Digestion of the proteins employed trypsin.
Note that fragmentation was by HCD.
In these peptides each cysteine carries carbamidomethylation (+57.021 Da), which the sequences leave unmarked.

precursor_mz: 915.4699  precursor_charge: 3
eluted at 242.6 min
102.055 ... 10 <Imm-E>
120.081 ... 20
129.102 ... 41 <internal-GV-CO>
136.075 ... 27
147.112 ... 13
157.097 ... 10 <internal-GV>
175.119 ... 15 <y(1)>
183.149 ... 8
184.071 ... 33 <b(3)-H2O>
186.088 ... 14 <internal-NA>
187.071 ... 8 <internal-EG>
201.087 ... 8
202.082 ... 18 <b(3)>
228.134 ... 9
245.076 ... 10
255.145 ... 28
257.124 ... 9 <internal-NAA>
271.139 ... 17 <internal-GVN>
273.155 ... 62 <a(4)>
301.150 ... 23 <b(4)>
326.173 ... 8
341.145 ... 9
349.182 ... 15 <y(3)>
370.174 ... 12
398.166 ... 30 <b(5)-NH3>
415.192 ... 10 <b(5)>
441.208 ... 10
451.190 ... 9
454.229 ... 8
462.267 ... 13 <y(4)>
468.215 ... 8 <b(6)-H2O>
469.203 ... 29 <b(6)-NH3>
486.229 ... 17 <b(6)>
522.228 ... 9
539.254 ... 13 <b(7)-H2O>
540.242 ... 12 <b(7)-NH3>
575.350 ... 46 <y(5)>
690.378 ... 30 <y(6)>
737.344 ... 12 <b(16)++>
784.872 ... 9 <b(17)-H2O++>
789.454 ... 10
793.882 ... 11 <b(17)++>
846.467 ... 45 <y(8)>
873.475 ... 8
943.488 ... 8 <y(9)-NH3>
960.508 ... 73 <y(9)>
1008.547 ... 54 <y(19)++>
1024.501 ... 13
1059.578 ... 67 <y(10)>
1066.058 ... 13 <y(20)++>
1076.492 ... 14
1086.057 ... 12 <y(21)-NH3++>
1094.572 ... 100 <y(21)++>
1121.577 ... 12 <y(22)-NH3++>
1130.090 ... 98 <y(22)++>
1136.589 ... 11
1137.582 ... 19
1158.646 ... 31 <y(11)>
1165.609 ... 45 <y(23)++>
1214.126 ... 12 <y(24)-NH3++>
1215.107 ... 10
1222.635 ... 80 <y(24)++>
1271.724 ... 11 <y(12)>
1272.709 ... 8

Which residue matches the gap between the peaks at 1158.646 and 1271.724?
The difference is 113.078, which corresponds to leucine or isoleucine (L/I), residue mass 113.084.

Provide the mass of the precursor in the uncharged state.
(m/z − 1.00728) × 3 = 2743.388 Da.

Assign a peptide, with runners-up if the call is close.
GSGVNAAGDGTIREGMLVVNGVDLLSSR
Probability: 99%

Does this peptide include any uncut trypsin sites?
Total missed: 1 (after R13).